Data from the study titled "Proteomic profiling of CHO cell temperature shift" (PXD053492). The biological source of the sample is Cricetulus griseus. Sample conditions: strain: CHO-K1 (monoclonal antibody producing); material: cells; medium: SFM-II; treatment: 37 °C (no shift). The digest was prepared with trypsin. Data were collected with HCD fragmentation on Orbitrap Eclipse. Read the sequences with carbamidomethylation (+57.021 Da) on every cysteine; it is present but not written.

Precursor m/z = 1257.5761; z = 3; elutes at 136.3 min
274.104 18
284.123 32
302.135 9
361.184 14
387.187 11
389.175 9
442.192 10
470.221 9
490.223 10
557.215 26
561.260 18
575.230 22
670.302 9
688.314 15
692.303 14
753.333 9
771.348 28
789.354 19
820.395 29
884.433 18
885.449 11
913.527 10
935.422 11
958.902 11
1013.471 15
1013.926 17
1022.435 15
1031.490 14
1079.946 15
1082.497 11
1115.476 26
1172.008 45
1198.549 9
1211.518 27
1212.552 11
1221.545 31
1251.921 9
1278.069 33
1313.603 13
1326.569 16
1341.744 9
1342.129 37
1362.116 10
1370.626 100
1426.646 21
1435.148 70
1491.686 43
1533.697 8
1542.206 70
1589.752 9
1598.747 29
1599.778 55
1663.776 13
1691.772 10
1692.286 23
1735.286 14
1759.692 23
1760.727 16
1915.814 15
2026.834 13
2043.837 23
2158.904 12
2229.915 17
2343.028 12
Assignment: DSVSGELTLEGGALVLADQGVCCIDEFDKMAEADR
Certainty: 99%
Mods: only the fixed ones | Elemental formula: C156H252N42O60S3 | Theoretical neutral mass: 3769.7121 Da | Intensity explained: 88% | Bonds covered: 26 of 34 | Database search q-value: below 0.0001 | Protein match: DNA replication licensing factor MCM7 (Mcm7, A0A8C2MVH8) | Protein positions: 421-455 | Observed mass: 3769.706 Da
Peak assignments:
274.104 18 int SGE
284.123 32 b3-H2O
302.135 9 b3
361.184 14 y3
387.187 11 int SGEL
389.175 9 ?
442.192 10 ?
470.221 9 ?
490.223 10 y4
557.215 26 b6-H2O
561.260 18 y5
575.230 22 b6
670.302 9 b7-H2O
688.314 15 b7
692.303 14 y6
753.333 9 ?
771.348 28 b8-H2O
789.354 19 b8
820.395 29 y7
884.433 18 b9-H2O
885.449 11 ?
913.527 10 ?
935.422 11 y8
958.902 11 ?
1013.471 15 b10-H2O
1013.926 17 y17-NH3^2
1022.435 15 y17^2
1031.490 14 b10
1079.946 15 y18^2
1082.497 11 y9
1115.476 26 y19^2
1172.008 45 y20^2
1198.549 9 b13-H2O
1211.518 27 y10
1212.552 11 y21-H2O^2
1221.545 31 y21^2
1251.921 9 precursor-NH3^3
1278.069 33 y22^2
1313.603 13 y23^2
1326.569 16 y11
1341.744 9 ?
1342.129 37 y24^2
1362.116 10 y25-NH3^2
1370.626 100 y25^2
1426.646 21 y26-NH3^2
1435.148 70 y26^2
1491.686 43 y27^2
1533.697 8 y28-NH3^2
1542.206 70 y28^2
1589.752 9 y29-H2O^2
1598.747 29 y29^2
1599.778 55 ?
1663.776 13 ?
1691.772 10 y31^2
1692.286 23 y31^2 13C
1735.286 14 y32^2
1759.692 23 y14
1760.727 16 ?
1915.814 15 y16
2026.834 13 y17-NH3
2043.837 23 y17
2158.904 12 y18
2229.915 17 y19
2343.028 12 y20